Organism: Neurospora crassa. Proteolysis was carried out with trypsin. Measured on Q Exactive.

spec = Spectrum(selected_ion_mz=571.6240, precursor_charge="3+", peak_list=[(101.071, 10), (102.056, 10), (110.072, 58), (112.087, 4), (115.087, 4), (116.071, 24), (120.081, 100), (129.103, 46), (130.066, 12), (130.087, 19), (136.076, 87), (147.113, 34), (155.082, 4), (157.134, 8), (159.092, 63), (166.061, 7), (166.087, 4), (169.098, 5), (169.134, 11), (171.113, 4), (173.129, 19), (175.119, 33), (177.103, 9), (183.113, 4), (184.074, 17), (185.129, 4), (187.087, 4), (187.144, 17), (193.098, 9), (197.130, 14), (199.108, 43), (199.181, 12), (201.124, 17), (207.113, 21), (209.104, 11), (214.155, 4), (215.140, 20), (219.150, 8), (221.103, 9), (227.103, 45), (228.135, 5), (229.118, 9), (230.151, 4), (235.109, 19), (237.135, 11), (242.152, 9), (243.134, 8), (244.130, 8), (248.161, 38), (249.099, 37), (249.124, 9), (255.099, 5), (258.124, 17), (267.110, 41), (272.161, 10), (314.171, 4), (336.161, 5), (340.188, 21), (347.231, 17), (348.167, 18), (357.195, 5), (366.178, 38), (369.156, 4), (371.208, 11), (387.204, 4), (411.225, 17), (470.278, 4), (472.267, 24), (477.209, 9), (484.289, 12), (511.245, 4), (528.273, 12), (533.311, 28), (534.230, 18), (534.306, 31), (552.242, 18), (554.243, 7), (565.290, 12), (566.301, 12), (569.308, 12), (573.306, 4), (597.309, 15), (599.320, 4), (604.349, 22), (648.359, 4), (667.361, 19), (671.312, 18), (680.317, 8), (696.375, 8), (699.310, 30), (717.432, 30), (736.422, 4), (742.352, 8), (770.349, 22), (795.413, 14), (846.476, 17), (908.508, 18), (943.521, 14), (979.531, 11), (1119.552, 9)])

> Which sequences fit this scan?
EHVEGFAPELAWVTK, high

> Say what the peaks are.
147.113  y1
248.161  y2
347.231  y3
533.311  y4
604.349  y5
717.432  y6
846.476  y7
943.521  y8
472.267  y8(2+)
267.110  b2
366.178  b3
552.242  b5
699.310  b6
770.349  b7
129.103  y1-H2O
130.087  y1-NH3
230.151  y2-H2O
116.071  y2-NH3(2+)
249.099  b2-H2O
348.167  b3-H2O
477.209  b4-H2O
534.230  b5-H2O
102.056  a1
671.312  a6
742.352  a7
157.134  LA-CO internal
169.098  AP internal
173.129  VT-CO internal
183.113  VT-H2O internal
185.129  LA internal
199.108  PE-CO internal
201.124  VT internal
215.140  EL-CO internal
227.103  PE internal
229.118  VE internal
237.135  HV internal
243.134  EL internal
258.124  AW internal
314.171  ELA internal
340.188  PEL internal
357.195  AWV internal
371.208  LAW internal
387.204  WVT internal
411.225  APEL internal
470.278  LAWV internal
597.309  PELAW internal
696.375  PELAWV internal
110.072  immonium H
120.081  immonium F
159.092  immonium W

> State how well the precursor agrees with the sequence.
Taking 571.6263 as the calculated m/z, the error equals -4.0 ppm.

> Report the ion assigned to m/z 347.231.
m/z: 347.231 | Ion: y3 | Description: the last 3 residues (VTK), charge 1+